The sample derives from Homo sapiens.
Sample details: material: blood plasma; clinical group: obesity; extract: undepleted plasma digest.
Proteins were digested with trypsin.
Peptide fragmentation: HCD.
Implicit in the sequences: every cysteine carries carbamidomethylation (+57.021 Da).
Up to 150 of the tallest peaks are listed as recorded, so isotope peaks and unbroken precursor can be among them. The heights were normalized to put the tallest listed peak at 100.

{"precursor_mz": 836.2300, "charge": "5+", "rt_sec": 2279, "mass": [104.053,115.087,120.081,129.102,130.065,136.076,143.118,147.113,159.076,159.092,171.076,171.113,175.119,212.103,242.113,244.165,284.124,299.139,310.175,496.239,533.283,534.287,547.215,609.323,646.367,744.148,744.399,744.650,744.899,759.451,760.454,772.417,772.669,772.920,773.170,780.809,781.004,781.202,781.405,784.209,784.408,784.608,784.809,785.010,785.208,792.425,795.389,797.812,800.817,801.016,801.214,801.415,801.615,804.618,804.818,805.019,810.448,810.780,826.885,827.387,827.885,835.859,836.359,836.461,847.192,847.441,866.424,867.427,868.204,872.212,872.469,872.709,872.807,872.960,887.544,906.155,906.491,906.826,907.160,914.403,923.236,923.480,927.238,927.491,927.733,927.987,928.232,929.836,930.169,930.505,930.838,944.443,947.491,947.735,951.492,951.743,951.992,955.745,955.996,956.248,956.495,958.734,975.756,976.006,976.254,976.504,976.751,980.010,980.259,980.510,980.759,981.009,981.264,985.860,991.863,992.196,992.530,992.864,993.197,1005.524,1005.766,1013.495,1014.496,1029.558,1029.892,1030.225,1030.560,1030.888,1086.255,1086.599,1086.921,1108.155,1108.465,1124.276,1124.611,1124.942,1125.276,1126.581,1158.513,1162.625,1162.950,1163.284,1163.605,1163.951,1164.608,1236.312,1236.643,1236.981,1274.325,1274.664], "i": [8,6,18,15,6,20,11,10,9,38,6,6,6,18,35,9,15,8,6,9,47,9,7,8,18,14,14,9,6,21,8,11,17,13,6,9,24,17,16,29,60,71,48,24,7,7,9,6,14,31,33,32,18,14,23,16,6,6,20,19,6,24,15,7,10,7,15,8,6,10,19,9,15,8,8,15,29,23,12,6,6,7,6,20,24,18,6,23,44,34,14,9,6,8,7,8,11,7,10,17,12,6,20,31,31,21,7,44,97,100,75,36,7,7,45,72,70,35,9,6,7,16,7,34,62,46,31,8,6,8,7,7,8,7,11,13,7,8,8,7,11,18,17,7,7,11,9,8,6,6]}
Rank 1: ASTPNGYDN(deam)GIIWATWKTRWYSMKKTTMKIIPFNR
Confidence: 40%
Other contenders: ASTPN(deam)GYDNGIIWATWKTRWYSMKKTTMKIIPFNR (confidence 40%); ASTPNGYDNGIIWATWKTRWYSMKKTTMKIIPFNR selected as M+1 (confidence 10%)
Source protein: Fibrinogen gamma chain (FGG, P02679); Protein's organism: Homo sapiens; Precursor neutral mass: 4176.114 Da
Labelled peaks (first sequence): 992.196: y23^3 isotope; 784.608: y32^5 isotope; 992.530: y23^3 2nd isotope; 1029.892: y24^3 isotope; 784.408: y32^5; 784.809: y32^5 2nd isotope; 533.283: y4; 1030.225: y24^3 2nd isotope; 991.863: y23^3; 930.169: y22^3 isotope; 159.092: imm(W); 242.113: b3-H2O; 992.864: y23^3 3rd isotope; 930.505: y22^3 2nd isotope; 1029.558: y24^3; 1030.560: y24^3 3rd isotope; 906.491: y21^3 isotope; 785.010: y32^5 3rd isotope; 906.826: y21^3 2nd isotope; 804.818: y33^5 isotope; 929.836: y22^3; 759.451: y6; 136.076: imm(Y); 872.469: y20^3; 120.081: imm(F); 646.367: y5; 805.019: y33^5 2nd isotope; 906.155: y21^3; 872.807: y20^3 isotope; 804.618: y33^5; 930.838: y22^3 3rd isotope; 907.160: y21^3 3rd isotope; 159.076: b2; 534.287: y4 isotope; 1086.599: y26^3 isotope; 760.454: y6 isotope; 887.544: y7; 104.053: imm(M); 547.215: int PNGYD; 1274.664: y31^3 isotope; 1086.255: y26^3; 810.448: y19^3; 175.119: y1; 810.780: y19^3 isotope; 1274.325: y31^3